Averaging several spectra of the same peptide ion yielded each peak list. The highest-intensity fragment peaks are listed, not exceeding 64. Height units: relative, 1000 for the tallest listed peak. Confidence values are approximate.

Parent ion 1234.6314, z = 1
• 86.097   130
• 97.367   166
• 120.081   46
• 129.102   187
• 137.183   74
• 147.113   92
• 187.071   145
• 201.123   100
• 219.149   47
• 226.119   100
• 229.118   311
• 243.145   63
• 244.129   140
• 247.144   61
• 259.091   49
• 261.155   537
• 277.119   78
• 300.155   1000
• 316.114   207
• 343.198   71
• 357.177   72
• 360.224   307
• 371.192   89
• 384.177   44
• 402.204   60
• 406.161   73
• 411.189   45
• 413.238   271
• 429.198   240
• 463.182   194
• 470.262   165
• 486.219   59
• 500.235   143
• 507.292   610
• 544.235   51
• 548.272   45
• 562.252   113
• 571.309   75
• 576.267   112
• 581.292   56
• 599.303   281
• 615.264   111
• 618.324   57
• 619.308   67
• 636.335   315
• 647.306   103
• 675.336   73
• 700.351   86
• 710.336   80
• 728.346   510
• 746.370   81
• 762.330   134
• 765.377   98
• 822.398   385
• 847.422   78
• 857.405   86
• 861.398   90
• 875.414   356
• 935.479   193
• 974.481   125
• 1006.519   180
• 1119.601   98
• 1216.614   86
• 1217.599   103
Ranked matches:
- DIALGEEFVNK - high, 99%
Modifications: none; Molecular formula: C55H87N13O19; Calculated monoisotopic mass: 1233.6241 Da; Explained intensity: 82%; Bonds covered: 10 of 10; From protein: Malate dehydrogenase (mdh, P61889); Residues: 302-312
Peak assignments:
ion	m/z
imm. L/I	86.10
imm. F	120.08
y1-H2O	129.10
y1	147.11
int. GE	187.07
a2	201.12
int. FV-CO	219.15
b2	229.12
y2-H2O	243.15
int. FV	247.14
int. EE	259.09
y2	261.16
int. EF	277.12
b3	300.16
int. GEE	316.11
y3	360.22
int. ALGE	371.19
int. EEF	406.16
b4	413.24
int. LGEE	429.20
int. GEEF	463.18
b5	470.26
y4	507.29
a6	571.31
b6-H2O	581.29
b6	599.30
y5-H2O	618.32
y5-NH3	619.31
y5	636.34
a7	700.35
b7-H2O	710.34
b7	728.35
y6	765.38
y7	822.40
a8	847.42
b8-H2O	857.41
b8	875.41
y8	935.48
b9	974.48
y9	1006.52
y10	1119.60
p-H2O	1216.61
p-NH3	1217.60

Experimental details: Sample origin: Escherichia coli. Fragmented using HCD.